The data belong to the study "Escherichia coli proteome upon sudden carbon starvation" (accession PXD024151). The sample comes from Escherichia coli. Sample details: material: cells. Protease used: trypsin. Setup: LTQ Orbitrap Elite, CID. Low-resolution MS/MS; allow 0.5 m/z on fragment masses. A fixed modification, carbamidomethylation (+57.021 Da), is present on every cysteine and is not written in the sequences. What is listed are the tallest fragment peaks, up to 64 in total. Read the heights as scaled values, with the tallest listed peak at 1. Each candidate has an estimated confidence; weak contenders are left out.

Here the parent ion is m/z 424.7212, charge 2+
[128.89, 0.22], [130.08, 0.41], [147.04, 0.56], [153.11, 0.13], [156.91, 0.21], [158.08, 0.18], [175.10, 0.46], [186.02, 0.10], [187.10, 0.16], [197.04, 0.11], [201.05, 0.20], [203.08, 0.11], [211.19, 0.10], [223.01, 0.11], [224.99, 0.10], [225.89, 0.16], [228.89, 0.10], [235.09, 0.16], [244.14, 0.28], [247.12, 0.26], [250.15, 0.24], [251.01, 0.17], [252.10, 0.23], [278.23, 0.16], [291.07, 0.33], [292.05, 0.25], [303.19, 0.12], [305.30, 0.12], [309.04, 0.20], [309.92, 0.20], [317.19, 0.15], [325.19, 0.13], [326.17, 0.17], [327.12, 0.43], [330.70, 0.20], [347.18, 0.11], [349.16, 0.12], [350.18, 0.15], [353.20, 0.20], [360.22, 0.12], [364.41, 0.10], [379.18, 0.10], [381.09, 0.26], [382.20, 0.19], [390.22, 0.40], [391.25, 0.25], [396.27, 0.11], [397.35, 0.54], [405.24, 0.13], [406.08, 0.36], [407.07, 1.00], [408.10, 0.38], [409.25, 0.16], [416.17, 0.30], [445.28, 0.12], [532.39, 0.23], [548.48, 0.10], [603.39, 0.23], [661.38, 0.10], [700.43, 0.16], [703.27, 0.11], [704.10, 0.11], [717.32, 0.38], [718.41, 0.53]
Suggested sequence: MGQQLSGK
Conf.: high, 99%
Theoretical neutral mass: 847.4222 Da | Error: +6.7 ppm | Share of listed intensity explained: 12% | Taxon: Escherichia coli | Precursor neutral mass: 847.428 Da | Residues whose order the peaks leave open: G2-Q3, Q4-L5, S6-G7
Peaks accounted for: 147.04 (y1 +K), 291.07 (y3 +SG), 532.39 (y5 +QL), 717.32 (y7 +GQ), 317.19 (b3 +MGQ), 186.02 (y2-H2O)